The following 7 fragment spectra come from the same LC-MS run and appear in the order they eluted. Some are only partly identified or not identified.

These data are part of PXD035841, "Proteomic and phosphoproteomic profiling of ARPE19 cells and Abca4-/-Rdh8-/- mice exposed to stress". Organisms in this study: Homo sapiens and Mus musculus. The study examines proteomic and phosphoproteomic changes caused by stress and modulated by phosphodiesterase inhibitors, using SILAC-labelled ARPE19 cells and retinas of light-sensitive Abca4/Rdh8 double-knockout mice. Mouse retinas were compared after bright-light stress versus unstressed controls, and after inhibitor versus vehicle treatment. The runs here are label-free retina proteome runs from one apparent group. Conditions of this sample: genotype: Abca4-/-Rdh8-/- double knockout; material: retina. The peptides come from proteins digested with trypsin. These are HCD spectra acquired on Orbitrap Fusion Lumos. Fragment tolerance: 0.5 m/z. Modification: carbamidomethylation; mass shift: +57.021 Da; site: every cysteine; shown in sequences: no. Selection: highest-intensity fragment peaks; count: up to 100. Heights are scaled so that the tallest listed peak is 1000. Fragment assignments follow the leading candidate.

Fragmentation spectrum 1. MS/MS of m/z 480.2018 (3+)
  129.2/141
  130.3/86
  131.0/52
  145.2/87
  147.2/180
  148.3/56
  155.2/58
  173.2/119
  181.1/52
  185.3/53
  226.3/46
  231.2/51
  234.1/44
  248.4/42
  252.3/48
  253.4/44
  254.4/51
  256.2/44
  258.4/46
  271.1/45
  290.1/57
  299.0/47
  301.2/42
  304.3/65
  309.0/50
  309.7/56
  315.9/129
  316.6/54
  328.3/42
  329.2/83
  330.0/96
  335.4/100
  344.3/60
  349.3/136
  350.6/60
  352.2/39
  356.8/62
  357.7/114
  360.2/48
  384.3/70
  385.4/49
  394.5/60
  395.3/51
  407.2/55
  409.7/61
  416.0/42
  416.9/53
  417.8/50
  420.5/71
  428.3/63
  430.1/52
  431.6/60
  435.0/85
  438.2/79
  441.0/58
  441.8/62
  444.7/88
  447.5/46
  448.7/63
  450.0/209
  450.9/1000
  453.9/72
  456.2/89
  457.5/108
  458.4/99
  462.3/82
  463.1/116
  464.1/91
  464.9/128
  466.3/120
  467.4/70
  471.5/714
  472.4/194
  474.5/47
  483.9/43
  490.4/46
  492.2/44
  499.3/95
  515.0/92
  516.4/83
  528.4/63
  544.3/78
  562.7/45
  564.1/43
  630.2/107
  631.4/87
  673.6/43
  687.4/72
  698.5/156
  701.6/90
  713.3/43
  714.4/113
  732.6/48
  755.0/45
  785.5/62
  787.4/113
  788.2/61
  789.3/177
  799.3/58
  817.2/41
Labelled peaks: no ion series assigned
Call: not identified

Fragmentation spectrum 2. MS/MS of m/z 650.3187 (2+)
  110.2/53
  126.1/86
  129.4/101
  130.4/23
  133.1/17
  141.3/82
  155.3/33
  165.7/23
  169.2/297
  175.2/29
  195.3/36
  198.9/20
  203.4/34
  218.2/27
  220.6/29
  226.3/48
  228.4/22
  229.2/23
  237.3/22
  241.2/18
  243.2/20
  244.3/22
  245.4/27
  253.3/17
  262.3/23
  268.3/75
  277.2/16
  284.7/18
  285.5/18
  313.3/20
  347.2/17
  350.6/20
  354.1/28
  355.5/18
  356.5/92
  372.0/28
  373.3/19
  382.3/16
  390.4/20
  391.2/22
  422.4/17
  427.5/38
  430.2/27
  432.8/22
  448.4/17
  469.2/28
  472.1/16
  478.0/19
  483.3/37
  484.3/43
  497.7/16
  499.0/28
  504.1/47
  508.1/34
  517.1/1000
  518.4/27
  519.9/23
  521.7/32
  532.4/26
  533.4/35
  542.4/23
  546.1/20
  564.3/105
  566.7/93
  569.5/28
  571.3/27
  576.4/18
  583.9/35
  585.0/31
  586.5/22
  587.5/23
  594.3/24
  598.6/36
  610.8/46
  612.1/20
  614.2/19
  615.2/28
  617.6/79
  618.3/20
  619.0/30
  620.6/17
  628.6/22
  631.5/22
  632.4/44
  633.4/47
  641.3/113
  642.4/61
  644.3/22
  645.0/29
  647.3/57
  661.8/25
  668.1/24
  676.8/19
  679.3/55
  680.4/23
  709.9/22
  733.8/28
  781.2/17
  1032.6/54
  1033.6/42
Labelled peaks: [(517.1, "y10^2+"), (169.2, "b2"), (641.3, "precursor-H2O^2+"), (564.3, "y5"), (566.7, "y11^2+"), (141.3, "a2"), (268.3, "b3"), (679.3, "y6"), (1032.6, "y10"), (1033.6, "y10 M+1"), (175.2, "y1"), (680.4, "y6 M+1"), (262.3, "y2"), (244.3, "y2-H2O")]
Call: APVPGAQN(deam)SSQSR
Estimated probability: 90%
Calculated monoisotopic mass: 1298.6215 Da
Order taken from the database: A1-P2, P4-Q7, S9-Q11

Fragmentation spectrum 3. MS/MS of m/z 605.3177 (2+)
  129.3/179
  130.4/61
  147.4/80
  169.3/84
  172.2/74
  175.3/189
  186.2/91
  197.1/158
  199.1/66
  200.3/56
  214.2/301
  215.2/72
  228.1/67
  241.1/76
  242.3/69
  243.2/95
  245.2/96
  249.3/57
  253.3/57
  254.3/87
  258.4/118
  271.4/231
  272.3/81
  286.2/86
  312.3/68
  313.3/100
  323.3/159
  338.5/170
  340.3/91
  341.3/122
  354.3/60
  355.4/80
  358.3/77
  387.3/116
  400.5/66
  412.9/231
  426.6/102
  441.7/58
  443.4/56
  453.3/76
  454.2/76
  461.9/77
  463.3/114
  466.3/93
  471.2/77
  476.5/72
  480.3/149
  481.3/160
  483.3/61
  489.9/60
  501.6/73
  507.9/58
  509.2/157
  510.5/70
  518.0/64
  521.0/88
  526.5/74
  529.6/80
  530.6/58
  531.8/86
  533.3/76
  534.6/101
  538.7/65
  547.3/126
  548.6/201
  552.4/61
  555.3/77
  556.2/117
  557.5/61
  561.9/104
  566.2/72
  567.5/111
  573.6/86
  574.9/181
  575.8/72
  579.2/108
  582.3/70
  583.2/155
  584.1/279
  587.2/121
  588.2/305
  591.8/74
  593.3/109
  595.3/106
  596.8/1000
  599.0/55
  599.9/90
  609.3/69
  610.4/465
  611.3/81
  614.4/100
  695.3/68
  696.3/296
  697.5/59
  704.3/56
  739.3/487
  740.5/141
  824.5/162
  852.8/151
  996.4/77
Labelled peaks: [(739.3, "y5"), (610.4, "y4"), (214.2, "b2"), (271.4, "b3"), (175.3, "y1"), (338.5, "y2"), (197.1, "b2-NH3"), (509.2, "y3"), (740.5, "y5 M+1"), (341.3, "b4-NH3"), (556.2, "y9^2+"), (243.2, "a3"), (340.3, "b4-H2O"), (186.2, "a2"), (254.3, "b3-NH3"), (611.3, "y4 M+1"), (358.3, "b4"), (453.3, "b5-H2O"), (253.3, "b3-H2O"), (443.4, "a5")]
Call: VNGSLETK(carb)YR
Estimated probability: 90%
Calculated monoisotopic mass: 1208.6150 Da
Order taken from the database: none

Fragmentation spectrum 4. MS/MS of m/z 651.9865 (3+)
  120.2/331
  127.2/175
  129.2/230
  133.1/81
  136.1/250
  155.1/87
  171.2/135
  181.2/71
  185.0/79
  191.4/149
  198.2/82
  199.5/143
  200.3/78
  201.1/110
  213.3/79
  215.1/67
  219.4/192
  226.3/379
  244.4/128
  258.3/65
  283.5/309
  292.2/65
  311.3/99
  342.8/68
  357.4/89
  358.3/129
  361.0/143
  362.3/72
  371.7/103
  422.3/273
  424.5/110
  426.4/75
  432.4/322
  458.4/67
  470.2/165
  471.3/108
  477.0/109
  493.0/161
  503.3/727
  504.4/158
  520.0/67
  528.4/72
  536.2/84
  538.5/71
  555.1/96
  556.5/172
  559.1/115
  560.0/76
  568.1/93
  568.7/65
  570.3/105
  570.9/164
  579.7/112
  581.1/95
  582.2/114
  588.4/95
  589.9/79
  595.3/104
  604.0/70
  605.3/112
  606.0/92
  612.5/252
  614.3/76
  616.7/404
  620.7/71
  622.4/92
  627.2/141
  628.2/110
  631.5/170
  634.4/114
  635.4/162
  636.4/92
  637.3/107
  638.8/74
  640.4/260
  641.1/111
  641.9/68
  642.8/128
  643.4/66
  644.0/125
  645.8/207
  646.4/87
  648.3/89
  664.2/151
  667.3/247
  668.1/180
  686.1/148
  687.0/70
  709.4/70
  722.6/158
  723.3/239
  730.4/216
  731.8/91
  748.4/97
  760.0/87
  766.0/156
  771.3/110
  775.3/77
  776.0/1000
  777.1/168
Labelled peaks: [(503.3, "y5"), (616.7, "y6"), (432.4, "y4"), (730.4, "y7"), (504.4, "y5 M+1"), (766.0, "y15^2+"), (171.2, "a2"), (458.4, "y9^2+")]
Call: VVPQPVCSN(deam)GGQNLAAGER
Estimated probability: 75%
Next best: VVPQPVCSNGGQ(deam)NLAAGER - 5%
Positional isomers that this scan does not fully resolve.

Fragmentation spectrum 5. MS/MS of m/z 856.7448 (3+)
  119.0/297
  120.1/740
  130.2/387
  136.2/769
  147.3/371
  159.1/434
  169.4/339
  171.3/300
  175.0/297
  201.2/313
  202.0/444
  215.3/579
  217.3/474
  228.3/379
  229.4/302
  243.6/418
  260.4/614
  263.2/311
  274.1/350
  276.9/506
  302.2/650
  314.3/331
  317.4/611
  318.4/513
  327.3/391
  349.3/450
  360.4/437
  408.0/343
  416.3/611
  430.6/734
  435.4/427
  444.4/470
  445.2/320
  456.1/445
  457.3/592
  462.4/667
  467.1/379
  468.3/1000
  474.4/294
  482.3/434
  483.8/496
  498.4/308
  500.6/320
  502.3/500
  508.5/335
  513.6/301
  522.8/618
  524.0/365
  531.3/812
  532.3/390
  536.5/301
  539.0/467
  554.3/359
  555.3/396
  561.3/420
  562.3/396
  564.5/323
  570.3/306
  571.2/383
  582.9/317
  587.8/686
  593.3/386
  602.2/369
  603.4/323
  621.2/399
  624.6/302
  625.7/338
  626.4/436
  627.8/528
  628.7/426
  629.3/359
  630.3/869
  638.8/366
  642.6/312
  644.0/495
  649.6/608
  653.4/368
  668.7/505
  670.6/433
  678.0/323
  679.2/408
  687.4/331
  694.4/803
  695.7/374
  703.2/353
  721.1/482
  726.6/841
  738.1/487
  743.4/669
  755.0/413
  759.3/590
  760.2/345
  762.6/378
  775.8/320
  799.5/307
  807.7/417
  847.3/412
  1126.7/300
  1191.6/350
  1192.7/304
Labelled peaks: no ion series assigned
Call: no reliable match

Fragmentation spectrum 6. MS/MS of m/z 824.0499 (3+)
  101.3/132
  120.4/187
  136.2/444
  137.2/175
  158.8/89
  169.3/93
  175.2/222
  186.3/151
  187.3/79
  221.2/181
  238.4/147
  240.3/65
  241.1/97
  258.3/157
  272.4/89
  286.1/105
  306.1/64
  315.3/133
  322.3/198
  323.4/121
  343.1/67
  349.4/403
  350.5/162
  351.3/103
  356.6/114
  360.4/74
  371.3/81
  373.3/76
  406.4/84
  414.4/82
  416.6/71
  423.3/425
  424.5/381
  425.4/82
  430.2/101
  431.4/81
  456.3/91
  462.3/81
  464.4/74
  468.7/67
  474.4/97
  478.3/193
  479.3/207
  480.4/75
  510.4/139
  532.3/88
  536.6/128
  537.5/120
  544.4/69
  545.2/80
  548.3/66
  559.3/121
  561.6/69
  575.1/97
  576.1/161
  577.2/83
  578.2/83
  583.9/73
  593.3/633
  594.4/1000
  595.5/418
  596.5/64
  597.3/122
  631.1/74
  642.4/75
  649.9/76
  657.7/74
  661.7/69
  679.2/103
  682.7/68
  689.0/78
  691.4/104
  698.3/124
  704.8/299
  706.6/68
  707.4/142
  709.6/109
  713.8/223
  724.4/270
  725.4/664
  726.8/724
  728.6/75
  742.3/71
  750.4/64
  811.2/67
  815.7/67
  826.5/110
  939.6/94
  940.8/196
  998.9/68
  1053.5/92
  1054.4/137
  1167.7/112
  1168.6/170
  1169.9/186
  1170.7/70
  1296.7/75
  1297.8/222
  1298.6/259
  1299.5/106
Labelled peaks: [(136.2, "Imm-Y"), (175.2, "a2"), (510.4, "y4"), (698.3, "y6"), (597.3, "y5"), (286.1, "b3-H2O"), (474.4, "b5"), (456.3, "b5-H2O"), (532.3, "y9^2+"), (998.9, "y17^2+"), (343.1, "b4-H2O"), (811.2, "y14^2+")]
Call: DSTGLVNYLTDDLN(deam)SYTSPHEK
Estimated probability: 25%
Next best: DSTGLVN(deam)YLTDDLNSYTSPHEK - 5%
Positional isomers that this scan does not fully resolve.

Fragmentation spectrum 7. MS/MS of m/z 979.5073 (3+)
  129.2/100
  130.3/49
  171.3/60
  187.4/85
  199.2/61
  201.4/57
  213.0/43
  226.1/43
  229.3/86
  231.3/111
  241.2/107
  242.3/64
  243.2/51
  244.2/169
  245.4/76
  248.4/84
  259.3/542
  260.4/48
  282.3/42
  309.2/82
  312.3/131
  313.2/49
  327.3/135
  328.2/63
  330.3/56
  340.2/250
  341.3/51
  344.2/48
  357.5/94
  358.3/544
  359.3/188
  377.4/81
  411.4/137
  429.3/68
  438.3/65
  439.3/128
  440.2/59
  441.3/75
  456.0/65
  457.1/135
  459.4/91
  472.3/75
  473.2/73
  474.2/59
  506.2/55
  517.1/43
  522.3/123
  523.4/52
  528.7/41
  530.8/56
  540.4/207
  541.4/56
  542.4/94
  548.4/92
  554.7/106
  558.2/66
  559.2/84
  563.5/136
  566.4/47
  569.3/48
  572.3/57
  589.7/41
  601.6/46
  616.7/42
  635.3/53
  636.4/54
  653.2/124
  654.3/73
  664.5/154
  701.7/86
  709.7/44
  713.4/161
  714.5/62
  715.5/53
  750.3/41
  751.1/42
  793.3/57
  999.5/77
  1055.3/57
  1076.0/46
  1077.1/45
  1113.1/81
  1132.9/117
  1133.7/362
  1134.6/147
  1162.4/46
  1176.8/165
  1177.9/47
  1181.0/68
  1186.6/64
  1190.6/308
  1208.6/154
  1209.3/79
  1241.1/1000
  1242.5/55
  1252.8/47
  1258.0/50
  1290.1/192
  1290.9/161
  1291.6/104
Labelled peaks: [(358.3, "b3"), (259.3, "b2"), (340.2, "b3-H2O or y3-NH3"), (540.4, "b5-H2O or y9^2+"), (1290.1, "b22^2+ or y22^2+"), (359.3, "b3 M+1"), (244.2, "y2"), (1176.8, "y10"), (457.1, "b4"), (439.3, "b4-H2O"), (653.2, "y11^2+"), (231.3, "a2"), (241.2, "b2-H2O"), (129.2, "y1-H2O"), (357.5, "y3"), (542.4, "y5"), (558.2, "b5"), (330.3, "a3"), (1177.9, "y10 M+1"), (709.7, "y12^2+")]
Call: EEVVTIDTWM(ox)QGLLKPTCLYGQLPK isolated at M+1
Estimated probability: 40%
Next best: EEVVTIDTWM(ox)Q(deam)GLLKPTCLYGQLPK - 40%
Either deamidation, or the instrument picked a heavier isotope.